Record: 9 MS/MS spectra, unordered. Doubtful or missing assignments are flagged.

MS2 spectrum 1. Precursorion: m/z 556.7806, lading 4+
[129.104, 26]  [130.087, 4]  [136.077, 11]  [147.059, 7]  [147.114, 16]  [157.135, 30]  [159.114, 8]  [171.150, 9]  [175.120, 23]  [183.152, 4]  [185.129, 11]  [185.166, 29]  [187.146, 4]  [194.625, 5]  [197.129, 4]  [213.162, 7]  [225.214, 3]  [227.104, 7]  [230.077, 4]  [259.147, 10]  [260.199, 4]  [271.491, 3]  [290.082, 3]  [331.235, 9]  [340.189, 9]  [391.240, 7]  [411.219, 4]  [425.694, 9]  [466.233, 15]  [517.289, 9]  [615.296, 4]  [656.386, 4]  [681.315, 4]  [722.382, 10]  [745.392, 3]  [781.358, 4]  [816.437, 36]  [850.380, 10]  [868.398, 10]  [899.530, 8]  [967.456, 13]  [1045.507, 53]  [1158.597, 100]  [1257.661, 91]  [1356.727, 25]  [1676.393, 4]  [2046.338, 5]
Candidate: KYVC[+71.0371]DTSVVLNDALDEGRR
Certainty: high
Precursor neutral mass: 2223.093 Da
Explained peaks: y(1) = 175.120, y(3)++ = 194.625, y(3)+++ = 130.087, y(4) = 517.289, y(4)++ = 259.147, y(6) = 745.392, y(7) = 816.437, y(8)++ = 466.233, y(9) = 1045.507, y(10) = 1158.597, y(11) = 1257.661, y(12) = 1356.727, y(13)++ = 722.382, b(3) = 391.240, b(6) = 781.358, b(7) = 868.398, b(8) = 967.456, y(5)-NH3 = 615.296, b(7)-H2O = 850.380, b(7)-H2O++ = 425.694, AL-CO internal = 157.135, AL internal = 185.129, VL-CO internal = 185.166, VL internal = 213.162, ND internal = 230.077, C[+71.0371]D internal = 290.082, Y immonium = 136.077

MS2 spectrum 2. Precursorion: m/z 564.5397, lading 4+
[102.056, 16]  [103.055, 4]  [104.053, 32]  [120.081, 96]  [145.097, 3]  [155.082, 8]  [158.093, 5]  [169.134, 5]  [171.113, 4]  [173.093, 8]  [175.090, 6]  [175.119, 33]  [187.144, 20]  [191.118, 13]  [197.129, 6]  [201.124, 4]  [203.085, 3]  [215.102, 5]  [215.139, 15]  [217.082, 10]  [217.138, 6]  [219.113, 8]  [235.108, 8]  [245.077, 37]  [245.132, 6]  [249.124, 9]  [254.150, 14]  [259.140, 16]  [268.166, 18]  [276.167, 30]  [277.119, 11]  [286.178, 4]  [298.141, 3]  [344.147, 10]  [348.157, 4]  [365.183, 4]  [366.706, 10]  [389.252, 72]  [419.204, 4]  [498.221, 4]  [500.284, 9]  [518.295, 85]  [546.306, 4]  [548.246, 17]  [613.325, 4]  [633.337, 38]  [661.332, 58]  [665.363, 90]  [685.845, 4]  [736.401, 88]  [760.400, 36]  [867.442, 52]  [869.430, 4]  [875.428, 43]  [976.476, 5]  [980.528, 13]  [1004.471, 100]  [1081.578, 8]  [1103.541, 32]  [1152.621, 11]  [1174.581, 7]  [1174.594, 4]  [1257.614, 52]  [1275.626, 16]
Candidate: DFRELVDEVATLMAFEITR
Certainty: very high
Backbone bonds with an ion: 16 of 18; Precursor neutral mass: 2254.130 Da
Explained peaks: y(1) = 175.119, y(2) = 276.167, y(3) = 389.252, y(4) = 518.295, y(5) = 665.363, y(6) = 736.401, y(7) = 867.442, y(8) = 980.528, y(9) = 1081.578, y(10) = 1152.621, b(3) = 419.204, b(4) = 548.246, b(5) = 661.332, b(6) = 760.400, b(7) = 875.428, b(8) = 1004.471, b(9) = 1103.541, b(10) = 1174.581, b(11) = 1275.626, b(15)++ = 869.430, y(1)-NH3 = 158.093, y(2)-NH3 = 259.140, y(4)-H2O = 500.284, b(11)-H2O = 1257.614, a(2) = 235.108, a(5) = 633.337, a(8) = 976.476, AT-CO internal = 145.097, AT-H2O internal = 155.082, VA internal = 171.113, AT internal = 173.093, MA-CO internal = 175.090, TL-CO internal = 187.144, AF-CO internal = 191.118, TL-H2O internal = 197.129, MA internal = 203.085, VD internal = 215.102, TL internal = 215.139, DE-CO internal = 217.082, LM-CO internal = 217.138, AF internal = 219.113, DE internal = 245.077, LM internal = 245.132, FE-CO internal = 249.124, ATL-H2O internal = 268.166, FE internal = 277.119, ATL internal = 286.178, VDE internal = 344.147, AFE internal = 348.157, FREL internal = 546.306, E immonium = 102.056, M immonium = 104.053, F immonium = 120.081

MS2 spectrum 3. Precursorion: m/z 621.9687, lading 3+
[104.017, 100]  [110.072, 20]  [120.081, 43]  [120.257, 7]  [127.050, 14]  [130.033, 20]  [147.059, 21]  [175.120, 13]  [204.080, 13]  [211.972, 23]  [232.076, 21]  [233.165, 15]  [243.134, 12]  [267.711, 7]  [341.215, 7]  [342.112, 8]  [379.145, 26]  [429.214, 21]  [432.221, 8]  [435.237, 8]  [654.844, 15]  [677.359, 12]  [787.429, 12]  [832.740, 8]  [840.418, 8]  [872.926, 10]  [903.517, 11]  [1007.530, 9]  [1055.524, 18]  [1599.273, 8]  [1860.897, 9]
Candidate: C[+71.0371]GFLGM[+15.9949]LHMEIIQER
Certainty: moderate
Competing matches: C[+71.0371]GFLGMLHM[+15.9949]EIIQER, very low
Precursor neutral mass: 1862.884 Da
Explained peaks under the best match: y(1) = 175.120, y(3) = 432.221, y(6) = 787.429, y(8) = 1055.524, b(2) = 232.076, b(3) = 379.145, a(1) = 147.059, a(2) = 204.080, H immonium = 110.072, F immonium = 120.081

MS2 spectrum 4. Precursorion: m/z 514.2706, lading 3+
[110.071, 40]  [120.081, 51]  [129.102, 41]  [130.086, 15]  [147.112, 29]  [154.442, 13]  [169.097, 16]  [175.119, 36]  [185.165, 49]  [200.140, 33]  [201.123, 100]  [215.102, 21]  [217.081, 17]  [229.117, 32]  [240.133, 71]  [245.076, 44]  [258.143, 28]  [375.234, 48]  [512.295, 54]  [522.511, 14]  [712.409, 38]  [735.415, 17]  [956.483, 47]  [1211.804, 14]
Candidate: GSIVDIDETVHSIR
Certainty: high
Backbone bonds with an ion: 6 of 13; Precursor neutral mass: 1539.790 Da
Explained peaks: y(1) = 175.119, y(3) = 375.234, y(4) = 512.295, y(6) = 712.409, y(8) = 956.483, b(3) = 258.143, b(3)-H2O = 240.133, SI internal = 201.123, VD internal = 215.102, DE-CO internal = 217.081, DI internal = 229.117, DE internal = 245.076, H immonium = 110.071

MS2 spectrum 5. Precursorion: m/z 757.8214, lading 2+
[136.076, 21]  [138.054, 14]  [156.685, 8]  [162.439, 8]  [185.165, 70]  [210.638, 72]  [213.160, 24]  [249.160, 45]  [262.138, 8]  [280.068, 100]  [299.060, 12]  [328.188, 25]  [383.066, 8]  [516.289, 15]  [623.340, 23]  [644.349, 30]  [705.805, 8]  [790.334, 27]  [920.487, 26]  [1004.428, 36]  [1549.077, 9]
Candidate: MLM(ox)SVM(ox)QDPGMDK
Certainty: very low
Competing matches: M(ox)LMSVM(ox)QDPGMDK, very low; M(ox)LM(ox)SVMQDPGMDK, very low
Precursor neutral mass: 1513.628 Da
Explained peaks under the best match: y(2) = 262.138, y(7) = 790.334

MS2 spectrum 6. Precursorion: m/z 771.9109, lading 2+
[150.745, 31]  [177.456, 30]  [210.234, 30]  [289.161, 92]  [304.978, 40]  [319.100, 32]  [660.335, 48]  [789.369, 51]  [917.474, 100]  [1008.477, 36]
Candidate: LGLENVKEELENR
Certainty: high
Backbone bonds with an ion: 4 of 12; Precursor neutral mass: 1541.807 Da
Explained peaks: y(2) = 289.161, y(5) = 660.335, y(6) = 789.369, y(7) = 917.474

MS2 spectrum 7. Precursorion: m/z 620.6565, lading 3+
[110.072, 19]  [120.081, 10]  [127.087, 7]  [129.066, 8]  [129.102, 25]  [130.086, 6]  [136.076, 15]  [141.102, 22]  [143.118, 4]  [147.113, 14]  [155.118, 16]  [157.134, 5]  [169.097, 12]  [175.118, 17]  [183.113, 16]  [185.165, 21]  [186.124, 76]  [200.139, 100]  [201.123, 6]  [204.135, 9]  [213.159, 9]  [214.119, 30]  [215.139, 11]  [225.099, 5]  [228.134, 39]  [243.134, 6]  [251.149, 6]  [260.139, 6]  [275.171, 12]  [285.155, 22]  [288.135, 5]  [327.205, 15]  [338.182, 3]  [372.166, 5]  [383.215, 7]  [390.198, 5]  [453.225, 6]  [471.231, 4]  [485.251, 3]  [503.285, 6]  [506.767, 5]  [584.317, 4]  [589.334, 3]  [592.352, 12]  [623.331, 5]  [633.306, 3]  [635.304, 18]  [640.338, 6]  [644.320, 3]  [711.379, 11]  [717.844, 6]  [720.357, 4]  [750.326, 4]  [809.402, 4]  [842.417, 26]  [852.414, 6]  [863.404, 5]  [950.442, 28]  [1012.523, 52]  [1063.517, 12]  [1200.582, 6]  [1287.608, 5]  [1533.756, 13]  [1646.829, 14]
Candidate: NVLVFSHLSIDHDAHR
Certainty: very high
Backbone bonds with an ion: 12 of 15; Precursor neutral mass: 1858.948 Da
Explained peaks: y(1) = 175.118, y(3) = 383.215, y(5) = 635.304, y(6) = 750.326, y(7) = 863.404, y(8) = 950.442, y(9) = 1063.517, y(10) = 1200.582, y(11) = 1287.608, y(11)++ = 644.320, y(12)++ = 717.844, y(13) = 1533.756, y(14) = 1646.829, b(2) = 214.119, b(3) = 327.205, a(2) = 186.124, SHL internal = 338.182, FSH internal = 372.166, VFSH internal = 471.231, FSHL internal = 485.251, H immonium = 110.072, F immonium = 120.081

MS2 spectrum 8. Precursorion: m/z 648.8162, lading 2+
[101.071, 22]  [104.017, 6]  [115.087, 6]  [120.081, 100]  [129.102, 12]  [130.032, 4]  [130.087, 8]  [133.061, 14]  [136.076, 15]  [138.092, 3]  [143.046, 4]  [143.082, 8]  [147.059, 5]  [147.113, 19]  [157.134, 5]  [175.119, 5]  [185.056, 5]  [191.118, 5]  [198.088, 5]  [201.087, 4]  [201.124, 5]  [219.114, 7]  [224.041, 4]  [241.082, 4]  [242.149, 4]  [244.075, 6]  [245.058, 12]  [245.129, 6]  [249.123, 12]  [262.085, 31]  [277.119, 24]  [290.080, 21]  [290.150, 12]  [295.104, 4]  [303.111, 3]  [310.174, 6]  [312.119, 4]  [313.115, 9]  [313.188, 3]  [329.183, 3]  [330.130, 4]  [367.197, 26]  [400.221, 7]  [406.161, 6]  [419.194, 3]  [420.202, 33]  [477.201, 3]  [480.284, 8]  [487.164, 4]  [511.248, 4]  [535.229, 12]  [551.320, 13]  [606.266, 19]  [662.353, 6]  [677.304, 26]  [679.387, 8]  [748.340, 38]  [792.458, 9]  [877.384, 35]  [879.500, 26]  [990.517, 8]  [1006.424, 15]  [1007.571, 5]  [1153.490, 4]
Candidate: DC[+71.0371]QSIQAIGYK
Certainty: high
Precursor neutral mass: 1295.618 Da
Explained peaks: y(1) = 147.113, y(2) = 310.174, y(3) = 367.197, y(4) = 480.284, y(5) = 551.320, y(6) = 679.387, y(7) = 792.458, y(8) = 879.500, y(9) = 1007.571, b(2) = 290.080, y(1)-H2O = 129.102, y(1)-NH3 = 130.087, y(6)-NH3 = 662.353, y(9)-NH3 = 990.517, b(4)-H2O = 487.164, a(2) = 262.085, AIG internal = 242.149, IQA internal = 313.188, QSI internal = 329.183, SIQA internal = 400.221, Q immonium = 101.071, Y immonium = 136.076

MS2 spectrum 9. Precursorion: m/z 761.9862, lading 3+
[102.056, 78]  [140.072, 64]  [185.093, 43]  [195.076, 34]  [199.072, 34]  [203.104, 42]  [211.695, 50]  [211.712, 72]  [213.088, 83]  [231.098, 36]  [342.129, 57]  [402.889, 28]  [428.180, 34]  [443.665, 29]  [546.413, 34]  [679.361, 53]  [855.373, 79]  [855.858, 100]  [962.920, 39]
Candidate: ETESQTASSHEDTGSSSNNTSK
Certainty: low
Precursor neutral mass: 2282.937 Da
Explained peaks: y(17)++ = 855.373, y(19)++ = 962.920, b(2) = 231.098, b(2)-H2O = 213.088, b(3)-H2O = 342.129, a(1) = 102.056, a(2) = 203.104

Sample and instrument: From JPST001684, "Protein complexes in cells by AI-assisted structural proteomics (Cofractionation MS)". Organism of origin: Bacillus subtilis subsp. subtilis str. 168. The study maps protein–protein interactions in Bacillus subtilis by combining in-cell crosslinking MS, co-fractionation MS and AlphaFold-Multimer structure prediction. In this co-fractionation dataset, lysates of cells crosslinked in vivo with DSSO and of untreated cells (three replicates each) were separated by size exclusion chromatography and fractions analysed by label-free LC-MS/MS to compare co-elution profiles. The enzyme used for digestion was trypsin. Measurements were performed with Q Exactive as the instrument.